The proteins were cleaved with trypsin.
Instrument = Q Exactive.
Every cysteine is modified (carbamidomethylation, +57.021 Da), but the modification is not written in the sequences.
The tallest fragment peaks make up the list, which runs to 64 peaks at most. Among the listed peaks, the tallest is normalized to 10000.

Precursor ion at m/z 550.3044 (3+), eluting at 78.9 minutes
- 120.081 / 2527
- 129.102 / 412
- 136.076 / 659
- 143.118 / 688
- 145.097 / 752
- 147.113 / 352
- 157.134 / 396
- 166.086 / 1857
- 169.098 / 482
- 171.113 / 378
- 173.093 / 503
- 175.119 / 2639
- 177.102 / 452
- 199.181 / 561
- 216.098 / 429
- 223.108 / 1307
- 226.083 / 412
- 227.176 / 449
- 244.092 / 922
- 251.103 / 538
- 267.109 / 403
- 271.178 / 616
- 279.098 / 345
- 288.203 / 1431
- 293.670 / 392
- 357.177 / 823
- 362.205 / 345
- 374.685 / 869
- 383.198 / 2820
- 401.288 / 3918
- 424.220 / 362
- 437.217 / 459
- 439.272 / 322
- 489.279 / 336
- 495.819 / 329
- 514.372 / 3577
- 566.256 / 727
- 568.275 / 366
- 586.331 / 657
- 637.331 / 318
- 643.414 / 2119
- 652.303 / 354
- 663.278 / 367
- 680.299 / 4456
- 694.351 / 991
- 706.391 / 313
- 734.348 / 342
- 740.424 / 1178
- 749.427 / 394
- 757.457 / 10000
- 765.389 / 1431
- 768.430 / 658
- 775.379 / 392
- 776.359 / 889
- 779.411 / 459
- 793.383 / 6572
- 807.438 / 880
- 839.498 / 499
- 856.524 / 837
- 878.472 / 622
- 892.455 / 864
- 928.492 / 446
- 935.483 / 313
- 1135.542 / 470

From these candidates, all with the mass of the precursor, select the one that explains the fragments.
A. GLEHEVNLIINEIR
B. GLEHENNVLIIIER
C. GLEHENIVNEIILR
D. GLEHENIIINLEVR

Option: C; peptide: GLEHENIVNEIILR. Count of matched b and y ions: 7 for A, 6 for B, 15 for C and 7 for D.

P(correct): 0.99
Interpreted peaks: 757.457: y6 | 793.383: b7 | 680.299: b6 | 401.288: y3 | 514.372: y4 | 175.119: y1 | 643.414: y5 | 288.203: y2 | 765.389: a7 | 740.424: y6-NH3 | 244.092: int. EN | 776.359: b7-NH3 | 892.455: b8 | 856.524: y7 | 357.177: int. ENI | 566.256: b5 | 143.118: a2 | 271.178: y2-NH3 | 199.181: int. II-CO | 839.498: y7-NH3 | 1135.542: b10 | 437.217: b4 | 227.176: int. II | 216.098: int. EN-CO | 226.083: int. EN-H2O | 267.109: int. EH | 775.379: b7-H2O | 171.113: b2 | 663.278: b6-NH3 | 568.275: b10^2+ | 652.303: a6